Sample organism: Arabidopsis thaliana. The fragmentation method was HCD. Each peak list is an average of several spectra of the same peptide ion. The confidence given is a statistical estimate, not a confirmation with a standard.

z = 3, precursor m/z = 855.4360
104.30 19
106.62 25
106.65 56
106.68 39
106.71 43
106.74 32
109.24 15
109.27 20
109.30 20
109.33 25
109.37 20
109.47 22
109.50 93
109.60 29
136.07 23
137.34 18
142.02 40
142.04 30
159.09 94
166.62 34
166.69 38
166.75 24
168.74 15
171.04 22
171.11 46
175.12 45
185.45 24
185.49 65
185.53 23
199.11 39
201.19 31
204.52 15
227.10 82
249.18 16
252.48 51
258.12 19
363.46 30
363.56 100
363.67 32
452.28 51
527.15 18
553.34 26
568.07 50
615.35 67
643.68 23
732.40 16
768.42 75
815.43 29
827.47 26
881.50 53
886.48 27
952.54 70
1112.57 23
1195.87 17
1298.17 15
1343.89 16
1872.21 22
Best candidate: [iTRAQ8plex]-FTSQLAWADAGPEAAEPEITR, probability 0.99
Formula: C107[13C]7H174N29[15N]O37
Order not shown by the fragments: T2-Q4, W7-G11, P12-E13, A15-E16, P17-T20
What each peak is:
- 159.09: imm. W
- 175.12: y1
- 452.28: b1
- 615.35: y5
- 768.42: b4
- 815.43: y7
- 881.50: b5
- 886.48: y8
- 952.54: b6
- 1112.57: y10